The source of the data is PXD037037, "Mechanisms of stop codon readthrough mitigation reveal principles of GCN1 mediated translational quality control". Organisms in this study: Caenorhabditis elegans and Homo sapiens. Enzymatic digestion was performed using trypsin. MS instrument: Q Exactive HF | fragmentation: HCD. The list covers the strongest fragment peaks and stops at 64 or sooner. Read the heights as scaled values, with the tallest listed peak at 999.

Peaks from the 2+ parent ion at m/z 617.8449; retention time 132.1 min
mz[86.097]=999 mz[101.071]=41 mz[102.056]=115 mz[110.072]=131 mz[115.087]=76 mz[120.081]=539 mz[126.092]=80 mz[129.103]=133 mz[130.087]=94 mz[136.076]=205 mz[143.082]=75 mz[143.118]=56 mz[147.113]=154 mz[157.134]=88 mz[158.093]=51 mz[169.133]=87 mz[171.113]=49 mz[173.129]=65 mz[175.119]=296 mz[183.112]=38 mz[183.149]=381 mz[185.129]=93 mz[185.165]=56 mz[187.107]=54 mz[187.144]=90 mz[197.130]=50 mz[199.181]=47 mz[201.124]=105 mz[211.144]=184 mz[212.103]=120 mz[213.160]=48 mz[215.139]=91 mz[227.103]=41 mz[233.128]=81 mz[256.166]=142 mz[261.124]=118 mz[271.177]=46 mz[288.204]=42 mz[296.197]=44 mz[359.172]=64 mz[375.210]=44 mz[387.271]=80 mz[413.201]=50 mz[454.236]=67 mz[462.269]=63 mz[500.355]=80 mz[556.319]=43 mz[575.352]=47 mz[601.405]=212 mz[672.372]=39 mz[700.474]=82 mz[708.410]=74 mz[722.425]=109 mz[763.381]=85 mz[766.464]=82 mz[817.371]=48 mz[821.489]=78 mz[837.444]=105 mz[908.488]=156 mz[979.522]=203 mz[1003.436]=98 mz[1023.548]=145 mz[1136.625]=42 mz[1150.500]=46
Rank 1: AAIAADFLSISR
Reliability: 0.98
Lower-ranked matches: none found
Elemental formula: C55H91N15O17
Mass error: +2.8 ppm
Matched intensity: 39%
Backbone bonds with an ion: 8 of 11
Organism: Caenorhabditis elegans
Precursor neutral mass: 1233.675 Da
Matched peaks:
- y1, 175.119
- y4, 462.269
- y5, 575.352
- y6, 722.425
- y7, 837.444
- y8, 908.488
- y9, 979.522
- b2, 143.082
- b3, 256.166
- y1-NH3, 158.093
- a2, 115.087
- immonium L/I, 86.097
- immonium F, 120.081